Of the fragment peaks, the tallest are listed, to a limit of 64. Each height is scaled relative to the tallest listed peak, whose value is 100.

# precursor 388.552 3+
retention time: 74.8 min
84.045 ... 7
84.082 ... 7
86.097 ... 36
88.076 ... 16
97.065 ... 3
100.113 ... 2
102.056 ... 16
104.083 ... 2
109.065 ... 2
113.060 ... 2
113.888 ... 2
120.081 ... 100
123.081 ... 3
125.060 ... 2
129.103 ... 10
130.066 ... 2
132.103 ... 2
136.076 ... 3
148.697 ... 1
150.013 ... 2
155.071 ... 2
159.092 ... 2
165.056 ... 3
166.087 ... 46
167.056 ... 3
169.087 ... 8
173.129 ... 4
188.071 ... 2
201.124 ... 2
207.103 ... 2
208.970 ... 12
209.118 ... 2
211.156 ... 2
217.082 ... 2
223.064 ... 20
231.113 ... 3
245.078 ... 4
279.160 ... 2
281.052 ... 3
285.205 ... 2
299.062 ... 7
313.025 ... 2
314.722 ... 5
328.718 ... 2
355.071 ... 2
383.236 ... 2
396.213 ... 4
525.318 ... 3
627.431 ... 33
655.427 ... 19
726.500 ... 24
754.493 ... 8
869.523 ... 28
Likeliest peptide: KRLGSLVDEF
Estimated confidence: very high, 99%
Also possible: none found
PTMs: none
Theoretical neutral mass: 1162.6346 Da
Share of listed intensity explained: 70%
Bonds covered: 5 of 9
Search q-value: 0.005
Species: Homo sapiens
Assignments: E-H2O immonium 84.045, K-NH3 immonium 84.082, L/I immonium 86.097, E immonium 102.056, F immonium 120.081, y(1) 166.087, int. SL-CO 173.129, int. SL 201.124, int. DE-CO 217.082, int. DE 245.078, b(2) 285.205, b(5)-NH3 525.318, a(6) 627.431, b(6) 655.427, a(7) 726.500, b(7) 754.493, b(8) 869.523

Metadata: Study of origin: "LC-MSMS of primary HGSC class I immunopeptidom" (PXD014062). The specimen is from Homo sapiens. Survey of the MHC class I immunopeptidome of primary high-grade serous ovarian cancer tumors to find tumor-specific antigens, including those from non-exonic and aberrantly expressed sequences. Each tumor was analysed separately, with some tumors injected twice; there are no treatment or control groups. Tumor homogenized in CHAPS lysis buffer; MHC class I peptides immunoprecipitated with W6/32 antibody beads, dried; nano-LC C18 56-min gradient on Q Exactive HF, data-dependent top-20 MS/MS. Recorded for this sample: material: ovarian tumor tissue; clinical group: high-grade serous ovarian carcinoma; extract: MHC class I immunoprecipitated peptides (W6/32). The peptides went into the measurement without being digested by a protease. Acquisition instrument: Q Exactive HF.